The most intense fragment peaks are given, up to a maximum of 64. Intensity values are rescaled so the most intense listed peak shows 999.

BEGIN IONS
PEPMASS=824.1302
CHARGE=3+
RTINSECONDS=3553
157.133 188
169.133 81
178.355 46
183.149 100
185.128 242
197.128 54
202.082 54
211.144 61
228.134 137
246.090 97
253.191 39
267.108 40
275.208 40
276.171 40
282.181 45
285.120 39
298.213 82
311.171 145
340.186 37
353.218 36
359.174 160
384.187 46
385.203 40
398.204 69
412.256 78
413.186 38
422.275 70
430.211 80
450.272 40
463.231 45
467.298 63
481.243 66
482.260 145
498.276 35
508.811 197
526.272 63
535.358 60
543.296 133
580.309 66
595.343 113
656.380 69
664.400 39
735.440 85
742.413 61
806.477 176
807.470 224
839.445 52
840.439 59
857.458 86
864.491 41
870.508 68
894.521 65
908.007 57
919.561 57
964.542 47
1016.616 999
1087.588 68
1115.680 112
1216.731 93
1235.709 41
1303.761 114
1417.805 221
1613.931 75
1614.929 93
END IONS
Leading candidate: ALINMISNPVNSTVPIAAEIFKK
Match confidence: 99%
Modified residues: none
Elemental formula: C112H188N28O32S
Calculated mass: 2469.3665 Da
Matched intensity: 83%
Backbone bonds with an ion: 19 of 22
Specificity: one end was not made by the enzyme
Order taken from the database: A1-L2, P9-V10
Fragment annotation:
y2+	275.208
y3+	422.275
y4+	535.358
y5+	664.400
y6+	735.440
y7+	806.477
y8+	919.561
y9+	1016.616
y9++	508.811
y10+	1115.680
y11+	1216.731
y12+	1303.761
y13+	1417.805
y15+	1613.931
y15++	807.470
y16++	864.491
y17++	908.007
y18++	964.542
b2+	185.128
b3+	298.213
b4+	412.256
b5+	543.296
b6+	656.380
b8+	857.458
b5-NH3+	526.272
b8-H2O+	839.445
a2+	157.133
int(PV-CO)	169.133
int(PI-CO)	183.149
int(PV)	197.128
int(SN)	202.082
int(PI)	211.144
int(IN)	228.134
int(NM)	246.090
int(FK)	276.171
int(PIA)	282.181
int(NPV)	311.171
int(PIAA)	353.218
int(INM)	359.174
int(SNPV)	398.204
int(PIAAE)	482.260
int(PIAAEI)	595.343
y15+ isotope	1614.929

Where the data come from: Derived from Arabidopsis thaliana. Label-free proteomics of Arabidopsis seedlings overexpressing AtYchF1 or AtRPS7 in their respective knockdown mutant backgrounds. Lines expressing interaction-deficient mutant forms are included to assess the functional significance of the YchF1–RPS7 interaction, with Columbia wild type as a control. The sample: material: whole seedlings; time: 11 days old. The digestion used trypsin. The measurements used Orbitrap Fusion Lumos as the mass spectrometer and HCD for fragmentation.